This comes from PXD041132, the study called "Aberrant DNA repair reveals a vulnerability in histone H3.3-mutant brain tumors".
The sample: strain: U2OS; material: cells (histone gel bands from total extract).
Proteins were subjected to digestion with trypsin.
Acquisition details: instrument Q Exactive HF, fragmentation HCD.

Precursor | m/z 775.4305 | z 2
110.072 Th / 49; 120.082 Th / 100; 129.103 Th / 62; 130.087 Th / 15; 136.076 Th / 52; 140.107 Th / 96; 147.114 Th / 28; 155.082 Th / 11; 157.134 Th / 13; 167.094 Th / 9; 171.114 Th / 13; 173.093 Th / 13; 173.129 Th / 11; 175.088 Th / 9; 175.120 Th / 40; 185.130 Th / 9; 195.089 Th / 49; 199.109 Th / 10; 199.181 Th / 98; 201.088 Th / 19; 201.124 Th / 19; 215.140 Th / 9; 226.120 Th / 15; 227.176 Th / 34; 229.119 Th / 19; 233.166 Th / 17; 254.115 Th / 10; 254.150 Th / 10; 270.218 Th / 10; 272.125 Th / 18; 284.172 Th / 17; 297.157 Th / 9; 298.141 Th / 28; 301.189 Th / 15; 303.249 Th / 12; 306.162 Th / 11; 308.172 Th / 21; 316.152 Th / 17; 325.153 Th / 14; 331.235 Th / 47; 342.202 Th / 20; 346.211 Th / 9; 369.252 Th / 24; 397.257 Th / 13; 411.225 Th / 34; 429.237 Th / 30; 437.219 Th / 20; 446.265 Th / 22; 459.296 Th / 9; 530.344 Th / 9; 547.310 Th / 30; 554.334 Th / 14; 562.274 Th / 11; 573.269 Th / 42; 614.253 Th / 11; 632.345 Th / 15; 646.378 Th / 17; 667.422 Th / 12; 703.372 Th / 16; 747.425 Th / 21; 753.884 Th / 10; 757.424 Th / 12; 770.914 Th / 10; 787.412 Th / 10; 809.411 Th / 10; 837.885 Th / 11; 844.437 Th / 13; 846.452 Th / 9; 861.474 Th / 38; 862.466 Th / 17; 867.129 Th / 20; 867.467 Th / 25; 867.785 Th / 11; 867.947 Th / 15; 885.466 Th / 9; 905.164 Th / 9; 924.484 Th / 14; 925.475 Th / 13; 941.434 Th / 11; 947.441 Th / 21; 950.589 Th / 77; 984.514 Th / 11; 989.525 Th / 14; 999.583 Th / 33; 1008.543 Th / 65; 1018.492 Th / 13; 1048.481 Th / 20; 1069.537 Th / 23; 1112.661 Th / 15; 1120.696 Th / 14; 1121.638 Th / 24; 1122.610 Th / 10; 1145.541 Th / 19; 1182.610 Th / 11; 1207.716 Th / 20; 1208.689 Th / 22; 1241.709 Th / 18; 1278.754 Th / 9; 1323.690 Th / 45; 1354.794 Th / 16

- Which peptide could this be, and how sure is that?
  IIDSLFNTVTDK(+56.03)K, probability 90%

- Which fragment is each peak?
  147.11 → y1+
331.24 → y2+
446.27 → y3+
547.31 → y4+
646.38 → y5+
747.43 → y6+
861.47 → y7+
1008.54 → y8+
1121.64 → y9+
1323.69 → y11+
227.18 → b2+
342.20 → b3+
429.24 → b4+
129.10 → y1-H2O+
130.09 → y1-NH3+
844.44 → y7-NH3+
411.23 → b4-H2O+
199.18 → a2+
298.14 → internal-IDS-H2O
316.15 → internal-IDS
120.08 → Imm-F